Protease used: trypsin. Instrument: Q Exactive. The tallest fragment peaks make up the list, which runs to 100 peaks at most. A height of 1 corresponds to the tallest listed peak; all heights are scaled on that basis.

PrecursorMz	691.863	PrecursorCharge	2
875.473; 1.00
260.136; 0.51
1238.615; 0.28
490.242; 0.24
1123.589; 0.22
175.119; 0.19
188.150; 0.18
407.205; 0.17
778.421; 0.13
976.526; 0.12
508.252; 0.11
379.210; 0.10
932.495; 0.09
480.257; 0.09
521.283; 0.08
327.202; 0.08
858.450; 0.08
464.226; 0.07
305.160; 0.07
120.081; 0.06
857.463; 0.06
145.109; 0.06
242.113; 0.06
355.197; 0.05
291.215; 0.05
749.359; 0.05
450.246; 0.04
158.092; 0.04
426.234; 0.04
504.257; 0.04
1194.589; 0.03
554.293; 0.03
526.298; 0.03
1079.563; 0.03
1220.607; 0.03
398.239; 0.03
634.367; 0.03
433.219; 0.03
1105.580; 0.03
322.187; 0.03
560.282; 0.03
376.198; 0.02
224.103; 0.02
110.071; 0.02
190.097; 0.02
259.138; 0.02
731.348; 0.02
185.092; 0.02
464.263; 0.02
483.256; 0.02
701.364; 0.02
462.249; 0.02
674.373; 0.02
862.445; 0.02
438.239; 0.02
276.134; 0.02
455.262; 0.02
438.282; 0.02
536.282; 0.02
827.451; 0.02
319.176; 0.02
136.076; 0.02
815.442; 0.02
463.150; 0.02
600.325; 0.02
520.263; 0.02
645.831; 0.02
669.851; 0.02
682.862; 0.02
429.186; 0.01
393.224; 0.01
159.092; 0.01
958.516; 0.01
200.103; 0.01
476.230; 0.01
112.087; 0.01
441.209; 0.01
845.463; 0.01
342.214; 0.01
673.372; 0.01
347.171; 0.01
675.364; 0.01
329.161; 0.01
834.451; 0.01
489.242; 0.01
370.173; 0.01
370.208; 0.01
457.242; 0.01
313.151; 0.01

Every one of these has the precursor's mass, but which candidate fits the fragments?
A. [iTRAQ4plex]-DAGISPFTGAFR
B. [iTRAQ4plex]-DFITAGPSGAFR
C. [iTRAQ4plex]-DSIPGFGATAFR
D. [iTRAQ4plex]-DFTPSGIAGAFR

Option D.

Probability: 0.99
Explained peaks: 175.119 [y1]; 322.187 [y2]; 393.224 [y3]; 450.246 [y4]; 521.283 [y5]; 634.367 [y6]; 778.421 [y8]; 875.473 [y9]; 438.239 [y9++]; 976.526 [y10]; 1123.589 [y11]; 260.136 [b1]; 407.205 [b2]; 508.252 [b3]; 749.359 [b6]; 862.445 [b7]; 158.092 [y1-NH3]; 305.160 [y2-NH3]; 376.198 [y3-NH3]; 433.219 [y4-NH3]; 504.257 [y5-NH3]; 857.463 [y9-H2O]; 858.450 [y9-NH3]; 958.516 [y10-H2O]; 1105.580 [y11-H2O]; 490.242 [b3-H2O]; 731.348 [b6-H2O]; 379.210 [a2]; 480.257 [a3]; 834.451 [a7]; 682.862 [prec-H2O++]; 185.092 [int. PS]; 200.103 [int. AGA]; 224.103 [int. PSG-H2O]; 242.113 [int. PSG]; 276.134 [int. GAF]; 347.171 [int. AGAF]; 355.197 [int. PSGI]; 426.234 [int. PSGIA]; 483.256 [int. PSGIAG]; 112.087 [immonium R-NH3]; 120.081 [immonium F]; 145.109 [whole tag]